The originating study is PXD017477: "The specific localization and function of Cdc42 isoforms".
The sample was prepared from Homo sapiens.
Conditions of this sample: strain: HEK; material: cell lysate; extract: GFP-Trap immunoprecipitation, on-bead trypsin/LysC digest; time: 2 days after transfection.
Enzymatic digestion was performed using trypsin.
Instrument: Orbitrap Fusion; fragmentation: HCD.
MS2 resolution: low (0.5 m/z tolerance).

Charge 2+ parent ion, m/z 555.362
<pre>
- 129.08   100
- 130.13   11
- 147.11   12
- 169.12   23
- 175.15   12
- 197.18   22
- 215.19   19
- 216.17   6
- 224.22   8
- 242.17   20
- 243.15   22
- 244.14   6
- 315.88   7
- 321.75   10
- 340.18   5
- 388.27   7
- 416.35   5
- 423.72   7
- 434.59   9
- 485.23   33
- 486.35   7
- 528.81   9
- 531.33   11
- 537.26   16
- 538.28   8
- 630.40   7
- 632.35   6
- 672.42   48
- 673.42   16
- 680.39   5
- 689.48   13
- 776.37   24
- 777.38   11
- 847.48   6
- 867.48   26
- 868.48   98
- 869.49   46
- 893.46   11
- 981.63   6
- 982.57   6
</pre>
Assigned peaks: 147.11 is y(1) | 416.35 is y(3) | 868.48 is y(8) | 981.63 is y(9) | 242.17 is b(2) | 129.08 is y(1)-H2O | 224.22 is b(2)-H2O | 869.49 is y(8) iso1
Possible peptides:
1) KLNIGPAIRK [0.90]
PTMs: none
Theoretical neutral mass: 1108.7081 Da
Explained intensity: 41%
Cleavages seen: 4 of 9
From protein: Protein boule-like (BOLL, Q8N9W6)
Order not fixed by the main ion series: N3-A7, I8-R9